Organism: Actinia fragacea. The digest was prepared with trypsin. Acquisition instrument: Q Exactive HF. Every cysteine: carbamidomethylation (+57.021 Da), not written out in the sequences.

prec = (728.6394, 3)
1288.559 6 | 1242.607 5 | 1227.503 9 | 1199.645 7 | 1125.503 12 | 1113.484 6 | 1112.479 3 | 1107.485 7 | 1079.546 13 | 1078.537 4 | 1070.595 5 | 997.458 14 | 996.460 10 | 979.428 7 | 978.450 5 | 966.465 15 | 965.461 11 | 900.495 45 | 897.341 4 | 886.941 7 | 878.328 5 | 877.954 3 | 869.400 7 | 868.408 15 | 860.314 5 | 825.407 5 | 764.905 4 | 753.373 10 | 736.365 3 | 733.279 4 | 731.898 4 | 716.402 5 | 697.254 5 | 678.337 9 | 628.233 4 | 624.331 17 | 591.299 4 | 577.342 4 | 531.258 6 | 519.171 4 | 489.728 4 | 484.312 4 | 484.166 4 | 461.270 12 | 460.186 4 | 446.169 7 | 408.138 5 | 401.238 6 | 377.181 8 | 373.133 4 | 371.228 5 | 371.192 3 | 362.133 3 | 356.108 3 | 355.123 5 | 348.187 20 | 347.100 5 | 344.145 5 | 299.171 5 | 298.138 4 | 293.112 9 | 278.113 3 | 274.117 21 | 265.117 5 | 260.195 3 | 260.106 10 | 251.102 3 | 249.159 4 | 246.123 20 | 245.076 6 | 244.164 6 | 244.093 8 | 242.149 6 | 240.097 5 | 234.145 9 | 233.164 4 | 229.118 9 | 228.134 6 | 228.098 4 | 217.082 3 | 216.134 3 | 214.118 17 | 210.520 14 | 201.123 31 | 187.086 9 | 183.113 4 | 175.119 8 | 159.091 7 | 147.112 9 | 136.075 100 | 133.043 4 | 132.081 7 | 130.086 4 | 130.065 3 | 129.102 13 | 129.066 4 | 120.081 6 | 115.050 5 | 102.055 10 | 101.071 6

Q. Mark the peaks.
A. y1 (147.112); y2 (234.145); y3 (348.187); y4 (461.270); y5 (624.331); y6 (753.373); y7 (868.408); y8 (996.460); y9 (1125.503); y10 (1288.559); b2 (274.117); b7 (733.279); y1-H2O (129.102); y1-NH3 (130.086); y2-H2O (216.134); y8-H2O (978.450); y8-NH3 (979.428); y8-H2O 2+ (489.728); y9-H2O (1107.485); b6-H2O (628.233); b8-H2O (878.328); a2 (246.123); internal-AGD (244.093); internal-EQD-H2O (355.123); internal-EQD (373.133); internal-DEY (408.138); imm(Q) (101.071); imm(E) (102.055); imm(Y) (136.075); imm(W) (159.091)

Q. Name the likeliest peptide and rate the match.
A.
* SWAGDESYYEQDEYLNSK | 99%

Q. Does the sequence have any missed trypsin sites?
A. The peptide contains none.

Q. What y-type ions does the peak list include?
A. y1, y2, y3, y4, y5, y6, y7, y8, y9 and y10.

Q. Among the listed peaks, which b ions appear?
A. b2 and b7.

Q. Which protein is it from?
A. Uncharacterized protein LOC116303434 isoform X1 (LOC116303434, A0A6P8IP60, Actinia tenebrosa), residues 544 to 561.